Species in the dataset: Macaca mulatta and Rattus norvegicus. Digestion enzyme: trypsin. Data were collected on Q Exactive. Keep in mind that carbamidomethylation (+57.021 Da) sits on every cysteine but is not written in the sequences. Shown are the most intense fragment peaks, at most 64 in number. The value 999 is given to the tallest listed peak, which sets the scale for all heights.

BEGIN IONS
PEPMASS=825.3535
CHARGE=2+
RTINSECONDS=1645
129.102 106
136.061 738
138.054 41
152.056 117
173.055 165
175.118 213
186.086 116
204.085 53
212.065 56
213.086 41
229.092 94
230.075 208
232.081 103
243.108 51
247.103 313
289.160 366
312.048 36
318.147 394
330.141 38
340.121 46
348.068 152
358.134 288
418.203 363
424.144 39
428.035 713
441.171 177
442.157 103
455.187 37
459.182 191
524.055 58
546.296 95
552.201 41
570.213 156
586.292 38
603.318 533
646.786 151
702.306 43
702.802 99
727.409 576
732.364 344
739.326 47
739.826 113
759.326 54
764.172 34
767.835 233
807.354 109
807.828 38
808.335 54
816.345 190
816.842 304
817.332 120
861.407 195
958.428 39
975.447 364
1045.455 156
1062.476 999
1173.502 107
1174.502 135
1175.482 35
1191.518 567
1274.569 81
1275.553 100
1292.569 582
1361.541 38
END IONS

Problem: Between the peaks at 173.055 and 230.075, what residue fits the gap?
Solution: Between the peaks lies a gap of 57.020, matching glycine (G), for which the residue mass is 57.021.

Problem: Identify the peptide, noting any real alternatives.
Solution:
1. DGGQTESNEEGKENR [99%]

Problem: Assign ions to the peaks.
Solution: {"173.055": "b(2)+", "175.118": "y(1)+", "186.086": "int GQ", "212.065": "b(3)-H2O+", "230.075": "b(3)+", "243.108": "int GGQ", "289.160": "y(2)+", "330.141": "a(4)+", "340.121": "b(4)-H2O+", "358.134": "b(4)+", "418.203": "y(3)+", "441.171": "b(5)-H2O+", "442.157": "b(5)-NH3+", "459.182": "b(5)+", "546.296": "y(4)+", "570.213": "b(6)-H2O+", "586.292": "y(5)-NH3+", "603.318": "y(5)+", "646.786": "y(11)++", "702.306": "y(12)-NH3++", "732.364": "y(6)+", "739.326": "y(13)++", "759.326": "y(14)-NH3++", "767.835": "y(14)++", "816.345": "precursor-H2O++", "816.842": "precursor-NH3++", "861.407": "y(7)+", "975.447": "y(8)+", "1045.455": "y(9)-NH3+", "1062.476": "y(9)+", "1173.502": "y(10)-H2O+", "1174.502": "y(10)-NH3+", "1191.518": "y(10)+", "1292.569": "y(11)+", "1361.541": "b(13)+"}

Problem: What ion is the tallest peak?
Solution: It is y(9)+ at m/z 1062.476: the last 9 residues (SNEEGKENR), charge 1+.

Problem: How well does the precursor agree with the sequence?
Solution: Referenced to the computed m/z of 825.3535, the error is 0.0 ppm.

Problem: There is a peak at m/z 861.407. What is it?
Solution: m/z 861.407 is due to y(7)+, that is, the last 7 residues (EEGKENR), charge 1+.

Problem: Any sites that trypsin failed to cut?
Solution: 1 missed: after K12.